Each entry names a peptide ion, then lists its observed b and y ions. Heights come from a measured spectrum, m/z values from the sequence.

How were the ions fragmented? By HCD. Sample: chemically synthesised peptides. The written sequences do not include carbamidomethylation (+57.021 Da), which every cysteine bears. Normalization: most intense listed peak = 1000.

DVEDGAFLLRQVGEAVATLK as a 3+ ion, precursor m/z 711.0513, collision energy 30
peak 959.026 / 1000 [y18²⁺]
peak 894.504 / 544 [y17²⁺]
peak 836.991 / 409 [y16²⁺]
peak 772.962 / 323 [y14²⁺]
peak 215.103 / 321 [b2]
peak 699.427 / 170 [y13²⁺]
peak 788.451 / 155 [y8]
peak 642.885 / 154 [y12²⁺]
peak 808.480 / 101 [y15²⁺]
peak 586.343 / 89 [y11²⁺]
peak 432.282 / 63 [y4]
peak 361.245 / 60 [y3]
peak 260.197 / 53 [y2]
peak 344.145 / 52 [b3]
peak 602.387 / 46 [y6]
peak 147.113 / 44 [y1]
peak 531.350 / 27 [y5]
peak 587.231 / 27 [b6]
peak 887.520 / 23 [y9]
peak 1015.578 / 20 [y10]
peak 459.172 / 19 [b4]
peak 731.430 / 19 [y7]
peak 1244.627 / 13 [b11]
peak 516.194 / 12 [b5]
peak 734.299 / 10 [b7]
peak 558.788 / 10 [b10²⁺]
peak 1116.568 / 8 [b10]
peak 847.383 / 8 [b8]
peak 622.817 / 7 [b11²⁺]
peak 1770.902 / 5 [b17]
peak 960.467 / 4 [b9]
peak 1171.679 / 2 [y11]
peak 672.351 / 2 [b12²⁺]
peak 508.293 / 2 [y10²⁺]

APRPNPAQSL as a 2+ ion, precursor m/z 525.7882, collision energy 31
peak 536.294 / 1000 [b5]
peak 704.384 / 838 [b7]
peak 832.442 / 563 [b8]
peak 219.134 / 428 [y2]
peak 132.102 / 219 [y1]
peak 317.177 / 143 [b6²⁺]
peak 352.696 / 143 [b7²⁺]
peak 325.198 / 115 [b3]
peak 460.241 / 114 [b9²⁺]
peak 416.725 / 114 [b8²⁺]
peak 919.474 / 85 [b9]
peak 515.282 / 71 [y5]
peak 347.193 / 63 [y3]
peak 169.097 / 46 [b2]
peak 268.651 / 38 [b5²⁺]

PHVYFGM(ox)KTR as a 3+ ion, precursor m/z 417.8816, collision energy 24
peak 509.263 / 1000 [y8²⁺]
peak 235.119 / 877 [b2]
peak 577.792 / 758 [y9²⁺]
peak 459.729 / 340 [y7²⁺]
peak 755.387 / 228 [y6]
peak 404.262 / 215 [y3]
peak 378.197 / 209 [y6²⁺]
peak 918.450 / 196 [y7]
peak 608.318 / 176 [y5]
peak 701.341 / 154 [b6]
peak 276.167 / 124 [y2]
peak 497.251 / 123 [b4]
peak 304.663 / 101 [y5²⁺]
peak 334.187 / 99 [b3]
peak 175.119 / 84 [y1]
peak 551.297 / 76 [y4]
peak 644.319 / 23 [b5]
peak 202.634 / 20 [y3²⁺]

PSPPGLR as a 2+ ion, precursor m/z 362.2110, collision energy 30
peak 442.277 / 1000 [y4]
peak 539.330 / 996 [y5]
peak 270.169 / 969 [y5²⁺]
peak 626.362 / 504 [y6]
peak 185.092 / 242 [b2]
peak 221.642 / 175 [y4²⁺]
peak 436.219 / 130 [b5]
peak 175.119 / 93 [y1]
peak 345.224 / 78 [y3]
peak 379.198 / 74 [b4]
peak 313.685 / 7 [y6²⁺]
peak 288.203 / 7 [y2]
peak 282.145 / 3 [b3]

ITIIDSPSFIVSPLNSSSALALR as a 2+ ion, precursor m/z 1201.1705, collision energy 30
peak 1215.669 / 1000 [y12]
peak 1128.637 / 746 [y11]
peak 1314.738 / 709 [y13]
peak 1758.975 / 382 [y17]
peak 1427.822 / 324 [y14]
peak 215.139 / 199 [b2]
peak 328.223 / 193 [b3]
peak 359.240 / 138 [y3]
peak 643.366 / 108 [b6]
peak 441.307 / 95 [b4]
peak 804.457 / 95 [y8]
peak 1574.890 / 95 [y15]
peak 974.519 / 88 [b9]
peak 556.334 / 88 [b5]
peak 1846.007 / 87 [y18]
peak 1961.034 / 86 [y19]
peak 918.500 / 85 [y9]
peak 879.991 / 83 [y17²⁺]
peak 175.119 / 79 [y1]
peak 288.203 / 74 [y2]
peak 1661.922 / 66 [y16]
peak 717.425 / 61 [y7]
peak 1087.603 / 58 [b10]
peak 472.324 / 52 [y4]
peak 630.393 / 50 [y6]
peak 543.361 / 47 [y5]
peak 1186.672 / 42 [b11]
peak 827.451 / 33 [b8]
peak 1031.584 / 30 [y10]
peak 608.338 / 28 [y12²⁺]
peak 923.507 / 28 [y18²⁺]
peak 740.419 / 26 [b7]
peak 1273.704 / 17 [b12]
peak 1037.563 / 9 [y20²⁺]
peak 787.949 / 8 [y15²⁺]

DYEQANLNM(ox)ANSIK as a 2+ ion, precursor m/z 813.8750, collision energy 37
peak 279.098 / 1000 [b2]
peak 408.140 / 464 [b3]
peak 461.272 / 422 [y4]
peak 532.309 / 420 [y5]
peak 147.113 / 373 [y1]
peak 793.387 / 372 [y7]
peak 347.229 / 346 [y3]
peak 1091.551 / 212 [y10]
peak 1020.514 / 203 [y9]
peak 679.344 / 182 [y6]
peak 260.197 / 162 [y2]
peak 906.471 / 159 [y8]
peak 607.236 / 132 [b5]
peak 536.199 / 70 [b4]
peak 834.363 / 31 [b7]
peak 1219.610 / 26 [y11]

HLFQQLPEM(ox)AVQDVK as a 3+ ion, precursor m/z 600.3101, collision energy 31
peak 654.336 / 1000 [b5]
peak 1032.503 / 737 [y9]
peak 516.755 / 451 [y9²⁺]
peak 767.420 / 438 [b6]
peak 526.277 / 385 [b4]
peak 251.150 / 219 [b2]
peak 246.181 / 212 [y2]
peak 263.642 / 209 [b4²⁺]
peak 659.372 / 201 [y6]
peak 398.219 / 201 [b3]
peak 806.408 / 187 [y7]
peak 147.113 / 152 [y1]
peak 489.267 / 113 [y4]
peak 327.672 / 111 [b5²⁺]
peak 935.450 / 105 [y8]
peak 588.335 / 79 [y5]
peak 361.208 / 45 [y3]
peak 384.214 / 42 [b6²⁺]
peak 573.297 / 24 [y10²⁺]

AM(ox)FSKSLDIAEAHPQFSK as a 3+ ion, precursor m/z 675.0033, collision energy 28
peak 606.325 / 1000 [y5]
peak 902.965 / 399 [y16²⁺]
peak 896.418 / 370 [b8]
peak 219.080 / 350 [b2]
peak 743.383 / 294 [y6]
peak 564.296 / 272 [y10²⁺]
peak 147.113 / 271 [y1]
peak 814.421 / 260 [y7]
peak 1014.500 / 241 [y9]
peak 829.431 / 238 [y15²⁺]
peak 721.867 / 232 [y13²⁺]
peak 943.463 / 219 [y8]
peak 507.754 / 184 [y9²⁺]
peak 785.915 / 169 [y14²⁺]
peak 709.343 / 161 [b13²⁺]
peak 895.433 / 155 [b16²⁺]
peak 407.714 / 150 [y7²⁺]
peak 372.195 / 143 [y6²⁺]
peak 381.213 / 137 [y3]
peak 234.145 / 131 [y2]
peak 1009.502 / 127 [b9]
peak 678.351 / 121 [y12²⁺]
peak 448.713 / 110 [b8²⁺]
peak 605.295 / 96 [b11²⁺]
peak 540.773 / 92 [b10²⁺]
peak 1280.619 / 89 [b12]
peak 366.148 / 88 [b3]
peak 938.949 / 86 [b17²⁺]
peak 505.255 / 84 [b9²⁺]
peak 472.235 / 79 [y8²⁺]
peak 509.272 / 77 [y4]
peak 1209.582 / 46 [b11]
peak 821.898 / 42 [b15²⁺]
peak 453.180 / 39 [b4]
peak 581.275 / 29 [b5]

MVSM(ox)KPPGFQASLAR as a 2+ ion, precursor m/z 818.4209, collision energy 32
peak 1043.563 / 1000 [y10]
peak 522.285 / 214 [y10²⁺]
peak 946.510 / 144 [y9]
peak 703.366 / 64 [y13²⁺]
peak 318.148 / 64 [b3]
peak 1171.658 / 55 [y11]
peak 231.116 / 53 [b2]
peak 593.279 / 44 [b5]
peak 465.184 / 37 [b4]
peak 586.333 / 35 [y11²⁺]
peak 175.119 / 29 [y1]
peak 473.759 / 26 [y9²⁺]
peak 849.458 / 24 [y8]
peak 645.368 / 16 [y6]
peak 517.309 / 14 [y5]
peak 1318.694 / 11 [y12]
peak 1405.726 / 10 [y13]
peak 690.331 / 10 [b6]
peak 792.436 / 10 [y7]
peak 752.901 / 8 [y14²⁺]
peak 446.272 / 8 [y4]
peak 659.850 / 7 [y12²⁺]
peak 246.156 / 7 [y2]

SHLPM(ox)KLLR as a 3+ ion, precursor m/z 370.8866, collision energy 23
peak 443.781 / 1000 [y7²⁺]
peak 387.239 / 830 [y6²⁺]
peak 225.098 / 720 [b2]
peak 401.287 / 623 [y3]
peak 338.182 / 388 [b3]
peak 529.382 / 313 [y4]
peak 288.203 / 311 [y2]
peak 582.270 / 149 [b5]
peak 435.235 / 118 [b4]
peak 175.119 / 106 [y1]
peak 512.310 / 73 [y8²⁺]
peak 201.147 / 57 [y3²⁺]
peak 265.195 / 51 [y4²⁺]
peak 412.228 / 49 [b7²⁺]
peak 773.470 / 49 [y6]
peak 338.712 / 40 [y5²⁺]
peak 676.417 / 40 [y5]
peak 291.639 / 38 [b5²⁺]
peak 710.365 / 37 [b6]
peak 355.686 / 34 [b6²⁺]

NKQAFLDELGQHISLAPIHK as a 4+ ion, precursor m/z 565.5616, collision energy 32
peak 779.423 / 1000 [y14²⁺]
peak 589.309 / 901 [b5]
peak 589.313 / 901 [b16³⁺]
peak 600.846 / 827 [y11²⁺]
peak 657.388 / 694 [y12²⁺]
peak 494.309 / 636 [y4]
peak 765.462 / 623 [y7]
peak 442.241 / 499 [b4]
peak 284.172 / 429 [y2]
peak 565.346 / 338 [y5]
peak 508.306 / 324 [y9²⁺]
peak 721.909 / 298 [y13²⁺]
peak 878.546 / 267 [y8]
peak 946.463 / 202 [b8]
peak 835.965 / 192 [y15²⁺]
peak 817.420 / 172 [b7]
peak 702.393 / 162 [b6]
peak 147.113 / 139 [y1]
peak 1015.605 / 137 [y9]
peak 243.145 / 131 [b2]
peak 371.204 / 122 [b3]
peak 247.658 / 77 [y4²⁺]
peak 409.214 / 76 [b7²⁺]
peak 295.158 / 74 [b5²⁺]
peak 473.735 / 45 [b8²⁺]
peak 791.405 / 42 [b14²⁺]
peak 351.700 / 38 [b6²⁺]
peak 1200.685 / 34 [y11]
peak 438.594 / 18 [y12³⁺]
peak 283.176 / 17 [y5²⁺]
peak 909.499 / 17 [y16²⁺]

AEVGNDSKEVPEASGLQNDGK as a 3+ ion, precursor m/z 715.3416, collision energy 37
peak 201.087 / 1000 [b2]
peak 1115.533 / 787 [y11]
peak 731.368 / 523 [y7]
peak 818.400 / 465 [y8]
peak 204.134 / 419 [y2]
peak 930.416 / 393 [b9]
peak 433.204 / 386 [y4]
peak 889.437 / 300 [y9]
peak 558.270 / 219 [y11²⁺]
peak 801.374 / 210 [b8]
peak 561.263 / 198 [y5]
peak 674.347 / 176 [y6]
peak 1029.485 / 162 [b10]
peak 147.113 / 88 [y1]

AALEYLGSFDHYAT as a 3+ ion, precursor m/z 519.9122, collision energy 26
peak 143.081 / 1000 [b2]
peak 548.271 / 436 [b5]
peak 256.166 / 344 [b3]
peak 897.374 / 336 [y8]
peak 385.208 / 300 [b4]
peak 120.066 / 126 [y1]
peak 840.352 / 96 [y7]
peak 1010.458 / 90 [y9]
peak 587.264 / 76 [y10²⁺]
peak 1173.521 / 61 [y10]
peak 420.680 / 60 [y7²⁺]
peak 303.630 / 41 [y5²⁺]

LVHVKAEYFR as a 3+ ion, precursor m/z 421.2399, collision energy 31
peak 525.280 / 1000 [y8²⁺]
peak 813.425 / 828 [y6]
peak 175.119 / 574 [y1]
peak 685.330 / 467 [y5]
peak 485.251 / 453 [y3]
peak 912.494 / 378 [y7]
peak 322.187 / 276 [y2]
peak 407.216 / 239 [y6²⁺]
peak 614.293 / 219 [y4]
peak 350.219 / 204 [b3]
peak 456.751 / 171 [y7²⁺]
peak 574.814 / 134 [y9²⁺]
peak 213.160 / 128 [b2]